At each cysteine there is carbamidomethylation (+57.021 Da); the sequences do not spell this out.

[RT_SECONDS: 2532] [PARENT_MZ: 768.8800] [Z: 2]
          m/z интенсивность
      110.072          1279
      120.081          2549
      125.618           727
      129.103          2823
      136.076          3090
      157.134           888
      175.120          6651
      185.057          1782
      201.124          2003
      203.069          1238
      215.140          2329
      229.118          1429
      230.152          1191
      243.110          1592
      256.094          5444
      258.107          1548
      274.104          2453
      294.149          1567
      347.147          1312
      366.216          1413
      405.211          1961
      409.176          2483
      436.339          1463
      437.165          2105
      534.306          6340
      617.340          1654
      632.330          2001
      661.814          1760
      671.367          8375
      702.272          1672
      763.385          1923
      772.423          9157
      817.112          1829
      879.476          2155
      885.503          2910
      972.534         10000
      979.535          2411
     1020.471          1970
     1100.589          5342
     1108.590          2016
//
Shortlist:
#1 DSAYQSITHYRPV [0.99]
Modified residues: none | Chemical formula: C68H101N19O22 | Calculated monoisotopic mass: 1535.7369 Da | Matched intensity: 62% | Observed mass: 1535.745 Da | Residues whose order the peaks leave open: D1-S2, Y10-R11, P12-V13
Annotated peaks:
110.072	imm H
136.076	imm Y
185.057	b2-H2O
201.124	internal SI
203.069	b2
215.140	y2
256.094	b3-H2O
274.104	b3
409.176	a4
437.165	b4
534.306	y4
632.330	y10^2
661.814	b11^2
671.367	y5
772.423	y6
885.503	y7
972.534	y8
1100.589	y9

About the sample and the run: The analysed material came from Homo sapiens. Dissociation method: HCD.